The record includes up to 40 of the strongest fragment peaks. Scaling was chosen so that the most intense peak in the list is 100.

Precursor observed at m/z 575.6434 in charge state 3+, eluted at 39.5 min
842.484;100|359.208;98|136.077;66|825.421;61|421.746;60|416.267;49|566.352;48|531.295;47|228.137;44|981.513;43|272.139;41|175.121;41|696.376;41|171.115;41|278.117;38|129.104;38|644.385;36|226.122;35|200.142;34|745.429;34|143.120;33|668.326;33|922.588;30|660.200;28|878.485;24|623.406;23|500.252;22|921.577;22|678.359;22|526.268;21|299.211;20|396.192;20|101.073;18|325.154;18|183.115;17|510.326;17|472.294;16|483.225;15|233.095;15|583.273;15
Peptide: DKQQPQGTPTLDGLAR
Confidence: 0.90
Mods: none; Precursor error: +13.4 ppm; Intensity explained: 32%; Source protein: ATP-dependent Clp protease ATP-binding subunit (C122C_0264, A0A9Q3SW81); Taxon: Leuconostoc gasicomitatum; Precursor neutral mass: 1723.908 Da; Residues the ladder does not order: D1-Q4, P5-T8, G13-A15
Peak annotations: Imm-Q = 101.073 | y1 = 175.121 | b2-H2O = 226.122 | y4 = 416.267 | y8^2+ = 421.746 | b4-NH3 = 483.225 | b4 = 500.252 | y5 = 531.295 | y6 = 644.385 | y7 = 745.429 | y8 = 842.484

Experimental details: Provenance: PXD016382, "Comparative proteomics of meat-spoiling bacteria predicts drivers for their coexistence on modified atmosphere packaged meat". Proteolytic enzyme: trypsin. The peptide ions were fragmented by HCD; the mass spectrometer was Q Exactive HF-X.